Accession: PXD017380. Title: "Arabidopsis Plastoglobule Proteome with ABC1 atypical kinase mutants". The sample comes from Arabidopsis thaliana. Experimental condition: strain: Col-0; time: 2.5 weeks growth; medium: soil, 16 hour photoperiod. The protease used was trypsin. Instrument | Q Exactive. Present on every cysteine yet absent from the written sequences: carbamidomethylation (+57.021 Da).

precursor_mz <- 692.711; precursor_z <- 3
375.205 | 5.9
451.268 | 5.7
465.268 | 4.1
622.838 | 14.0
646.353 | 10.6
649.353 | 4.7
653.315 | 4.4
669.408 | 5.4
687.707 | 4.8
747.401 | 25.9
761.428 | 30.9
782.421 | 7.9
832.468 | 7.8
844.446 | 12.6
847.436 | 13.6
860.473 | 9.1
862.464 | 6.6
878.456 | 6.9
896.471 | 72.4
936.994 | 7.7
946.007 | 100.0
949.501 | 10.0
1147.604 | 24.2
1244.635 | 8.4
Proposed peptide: GKVVERYPPTTSPFQIEK (firm, 99%)
Mods: none; Explained intensity: 79%; Bonds covered: 9 of 17; Order not shown by the fragments: G1-K2, V4-E5, P9-T10, T11-S12, P13-Q15, I16-K18
Annotation:
b8 2+: 465.268
y11 2+: 622.838
y5-H2O: 646.353
b12-H2O 2+: 649.353
b6: 669.408
y6: 761.428
y13 2+: 782.421
b7: 832.468
b15 2+: 844.446
y15 2+: 896.471
y16-H2O 2+: 936.994
y16 2+: 946.007
y8: 949.501
y10: 1147.604
y11: 1244.635